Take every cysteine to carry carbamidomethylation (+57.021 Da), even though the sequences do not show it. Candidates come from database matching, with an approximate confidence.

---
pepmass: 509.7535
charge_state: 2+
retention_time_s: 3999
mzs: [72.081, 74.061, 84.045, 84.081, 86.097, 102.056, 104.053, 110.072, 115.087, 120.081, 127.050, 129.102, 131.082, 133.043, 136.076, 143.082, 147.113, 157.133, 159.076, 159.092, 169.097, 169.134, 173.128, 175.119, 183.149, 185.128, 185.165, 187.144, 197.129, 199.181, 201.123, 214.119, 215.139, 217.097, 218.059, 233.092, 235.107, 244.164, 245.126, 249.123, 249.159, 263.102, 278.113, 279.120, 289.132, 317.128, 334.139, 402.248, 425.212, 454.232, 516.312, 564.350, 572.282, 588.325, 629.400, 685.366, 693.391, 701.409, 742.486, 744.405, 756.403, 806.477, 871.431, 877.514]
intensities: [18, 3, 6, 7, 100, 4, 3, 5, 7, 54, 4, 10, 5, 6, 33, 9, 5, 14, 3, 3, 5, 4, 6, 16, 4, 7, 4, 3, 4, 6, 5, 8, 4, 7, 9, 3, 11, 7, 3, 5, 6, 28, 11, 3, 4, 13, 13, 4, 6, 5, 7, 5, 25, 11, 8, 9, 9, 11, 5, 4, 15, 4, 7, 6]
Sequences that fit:
1. FDAIFYSR, probability 99%
Modified residues: none; Formula: C49H67N11O13; Monoisotopic mass: 1017.4920 Da; Precursor error: +0.5 ppm; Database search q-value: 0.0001; Species: Giardia intestinalis; Measured neutral mass: 1017.492 Da; Stretches of unproven order: Y6-S7
Fragment ions:
ion	m/z
y1	175.119
y3	425.212
y4	572.282
y5	685.366
y6	756.403
y7	871.431
b2	263.102
b3	334.139
y2-NH3	245.126
a2	235.107
int. AI-CO	157.133
int. AI	185.128
imm. L/I	86.097
imm. F	120.081
imm. Y	136.076

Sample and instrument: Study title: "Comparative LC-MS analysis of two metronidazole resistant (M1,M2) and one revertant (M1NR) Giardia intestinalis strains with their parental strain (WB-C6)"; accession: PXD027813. Sample species: Giardia lamblia ATCC 50803. Experimental condition: material: trophozoite cells; medium: TYI-S-33; strain: WB-C6; genotype: parental, metronidazole sensitive. Digestion: trypsin. Note that the data were acquired on Q Exactive Plus with HCD fragmentation.